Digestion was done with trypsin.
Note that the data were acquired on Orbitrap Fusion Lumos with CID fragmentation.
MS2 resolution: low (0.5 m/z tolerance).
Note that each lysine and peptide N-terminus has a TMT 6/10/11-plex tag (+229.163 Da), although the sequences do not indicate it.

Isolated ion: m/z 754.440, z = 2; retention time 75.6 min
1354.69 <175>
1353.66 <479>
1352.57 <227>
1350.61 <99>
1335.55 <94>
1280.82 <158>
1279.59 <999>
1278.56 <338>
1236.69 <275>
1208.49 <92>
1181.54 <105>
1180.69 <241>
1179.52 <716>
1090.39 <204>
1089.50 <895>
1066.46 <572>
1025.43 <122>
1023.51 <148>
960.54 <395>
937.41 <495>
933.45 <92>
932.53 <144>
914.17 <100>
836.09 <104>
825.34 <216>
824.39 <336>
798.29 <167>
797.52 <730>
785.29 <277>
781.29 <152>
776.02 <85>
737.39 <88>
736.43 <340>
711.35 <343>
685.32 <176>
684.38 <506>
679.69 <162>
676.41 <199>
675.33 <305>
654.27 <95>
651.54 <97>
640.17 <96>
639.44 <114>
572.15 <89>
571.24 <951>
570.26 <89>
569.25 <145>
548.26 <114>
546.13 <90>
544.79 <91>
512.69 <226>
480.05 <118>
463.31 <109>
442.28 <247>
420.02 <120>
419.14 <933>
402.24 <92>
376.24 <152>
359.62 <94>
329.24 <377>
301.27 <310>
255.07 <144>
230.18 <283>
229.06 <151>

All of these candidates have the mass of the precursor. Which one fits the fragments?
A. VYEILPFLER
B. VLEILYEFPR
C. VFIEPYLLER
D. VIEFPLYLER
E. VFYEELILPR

Selected: B, VLEILYEFPR.

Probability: 99%
Ion assignments:
ion	m/z
y2-NH3	255.07
a1	301.27
b1	329.24
y3-NH3	402.24
y3	419.14
y3 iso1	420.02
b2	442.28
y4	548.26
b3	571.24
b3 iso1	572.15
b4	684.38
b4 iso1	685.32
y5	711.35
b5	797.52
y6	824.39
y6 iso1	825.34
a6	932.53
y7	937.41
b6	960.54
y8	1066.46
b7	1089.50
b7 iso1	1090.39
y9	1179.52
y9 iso1	1180.69
b8	1236.69